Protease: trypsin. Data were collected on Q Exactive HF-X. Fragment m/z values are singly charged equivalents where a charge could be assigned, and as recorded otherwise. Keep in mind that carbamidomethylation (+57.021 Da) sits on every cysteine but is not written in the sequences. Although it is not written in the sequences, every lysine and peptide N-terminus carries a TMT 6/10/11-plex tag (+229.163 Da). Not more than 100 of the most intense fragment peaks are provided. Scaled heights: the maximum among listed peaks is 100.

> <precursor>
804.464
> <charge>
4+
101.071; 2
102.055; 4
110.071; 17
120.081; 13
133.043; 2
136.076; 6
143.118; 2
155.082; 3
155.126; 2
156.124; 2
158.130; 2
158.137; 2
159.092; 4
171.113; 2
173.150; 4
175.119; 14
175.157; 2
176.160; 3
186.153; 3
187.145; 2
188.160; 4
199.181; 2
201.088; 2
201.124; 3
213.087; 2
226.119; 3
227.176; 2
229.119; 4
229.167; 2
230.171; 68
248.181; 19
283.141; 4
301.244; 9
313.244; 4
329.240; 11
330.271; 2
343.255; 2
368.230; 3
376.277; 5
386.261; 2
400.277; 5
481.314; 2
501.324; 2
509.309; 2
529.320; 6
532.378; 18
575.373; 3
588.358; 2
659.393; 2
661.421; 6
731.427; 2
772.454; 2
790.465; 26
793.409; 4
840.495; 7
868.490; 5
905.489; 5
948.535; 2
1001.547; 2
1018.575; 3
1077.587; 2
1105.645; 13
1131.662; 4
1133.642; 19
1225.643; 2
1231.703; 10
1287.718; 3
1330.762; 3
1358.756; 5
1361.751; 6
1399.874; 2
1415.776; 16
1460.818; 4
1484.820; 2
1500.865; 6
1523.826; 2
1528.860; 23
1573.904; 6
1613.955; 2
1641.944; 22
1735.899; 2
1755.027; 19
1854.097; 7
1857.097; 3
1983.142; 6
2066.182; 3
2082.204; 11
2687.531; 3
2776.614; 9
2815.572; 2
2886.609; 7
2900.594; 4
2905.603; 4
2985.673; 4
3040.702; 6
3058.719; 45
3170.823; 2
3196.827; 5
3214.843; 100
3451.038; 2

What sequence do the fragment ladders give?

The precursor has m/z 804.464 and charge 4+, which gives a neutral mass of 3213.827 Da.

y fragments, read from the C-terminus, starting with one water and one proton (19.018):
y1 175.119: +156.101 = R
y2 532.378: +357.259 = K(+229.16)
y3 661.421: +129.043 = E
y4 790.465: +129.044 = E
y5 905.489: +115.024 = D
y6 1018.575: +113.086 = L/I
y7 1131.662: +113.087 = L/I
y9 1361.751: +230.089 = a gap that may be E + T, or M + V (this step gives no order)
y10 1460.818: +99.067 = V
y11 1573.904: +113.086 = L/I
y(n) 1857.097: +283.193 = a gap, not read here
y(n) 2082.204: +225.107 = a gap that may be P + Q (this step gives no order)
y(n) 2815.572: +733.368 = a gap, not read here
y(n) 2886.609: +71.037 = A
Last y ion to whole peptide (MH+): 328.23 = V with the terminal +229.16

b ladder, read from the N-terminal end, beginning with a proton (1.007):
b1 329.240: +328.233 = V with the terminal +229.16
b2 400.277: +71.037 = A
b3 529.320: +129.043 = E
b(n) 1133.642: +604.322 = a gap, not read here
b(n) 1287.718: +154.076 = a gap that may be G + P (this step gives no order)
b(n) 1358.756: +71.038 = A
b(n) 1415.776: +57.020 = G
b(n) 1528.860: +113.084 = L/I
b(n) 1641.944: +113.084 = L/I
b(n) 1755.027: +113.083 = L/I
b(n) 1854.097: +99.070 = V
b(n) 1983.142: +129.045 = E

Between the cleavages of b 1983.142 and y 1131.662, by the precursor mass: 101.04 = T

Reading, N- to C-terminus: VAE<gap 604.322><gap 154.076>AGLLLVETLLDEEKR (unresolved stretches are given as masses). L stands for leucine or isoleucine, which have the same mass.

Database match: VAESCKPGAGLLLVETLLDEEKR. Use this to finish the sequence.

- SC[Carbamidomethyl]K[TMT6plex]: calculated 604.321, observed 604.322
- PG: calculated 154.074, observed 154.076
Peptide mass: 3213.825 Da (calculated).

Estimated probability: 0.99
Peak labels:
- 102.055: E immonium
- 133.043: C(cam) immonium
- 175.119: y1
- 226.119: PGA internal
- 230.171: whole tag
- 283.141: PGAG internal
- 301.244: a1
- 329.240: b1
- 400.277: b2
- 501.324: a3
- 509.309: PGAGLL internal
- 529.320: b3
- 532.378: y2
- 661.421: y3
- 772.454: y4-H2O
- 790.465: y4
- 905.489: y5
- 1001.547: y6-NH3
- 1018.575: y6
- 1105.645: a6
- 1131.662: y7
- 1133.642: b6
- 1287.718: b8
- 1330.762: a9
- 1358.756: b9
- 1361.751: y9
- 1415.776: b10
- 1460.818: y10
- 1500.865: a11
- 1528.860: b11
- 1573.904: y11
- 1613.955: a12
- 1641.944: b12
- 1755.027: b13
- 1854.097: b14
- 1857.097: y14
- 1983.142: b15
- 2066.182: b16-H2O
- 2082.204: y17
- 2815.572: y21
- 2886.609: y22
- 3214.843: precursor